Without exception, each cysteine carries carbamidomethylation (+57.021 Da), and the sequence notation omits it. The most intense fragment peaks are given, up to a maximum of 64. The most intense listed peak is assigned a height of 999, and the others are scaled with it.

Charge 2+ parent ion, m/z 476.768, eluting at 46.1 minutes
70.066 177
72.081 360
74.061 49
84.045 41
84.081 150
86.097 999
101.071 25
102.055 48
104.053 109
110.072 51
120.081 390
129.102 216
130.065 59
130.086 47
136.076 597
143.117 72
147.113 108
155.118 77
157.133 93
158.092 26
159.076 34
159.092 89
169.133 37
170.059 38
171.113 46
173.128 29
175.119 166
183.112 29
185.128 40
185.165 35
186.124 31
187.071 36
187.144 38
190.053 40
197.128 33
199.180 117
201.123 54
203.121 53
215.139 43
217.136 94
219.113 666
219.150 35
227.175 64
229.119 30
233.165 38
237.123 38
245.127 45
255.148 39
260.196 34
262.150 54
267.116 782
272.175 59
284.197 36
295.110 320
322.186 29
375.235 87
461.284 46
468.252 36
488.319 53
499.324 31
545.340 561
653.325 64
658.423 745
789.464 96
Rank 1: YMIGLISR (confident, 99%)
Theoretical neutral mass: 951.5212 Da | Intensity explained: 58% | Residues whose order the peaks leave open: none
Matched peaks: 86.10 imm(L/I) | 104.05 imm(M) | 136.08 imm(Y) | 143.12 internal-IG-CO | 158.09 y1-NH3 | 171.11 internal-IG | 173.13 internal-IS-CO | 175.12 y1 | 183.11 internal-IS-H2O | 199.18 internal-LI-CO | 201.12 internal-IS | 227.18 internal-LI | 245.13 y2-NH3 | 262.15 y2 | 267.12 a2 | 284.20 internal-IGL | 295.11 b2 | 375.24 y3 | 468.25 p-NH3++ | 488.32 y4 | 545.34 y5 | 658.42 y6 | 789.46 y7

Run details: The digesting enzyme was trypsin.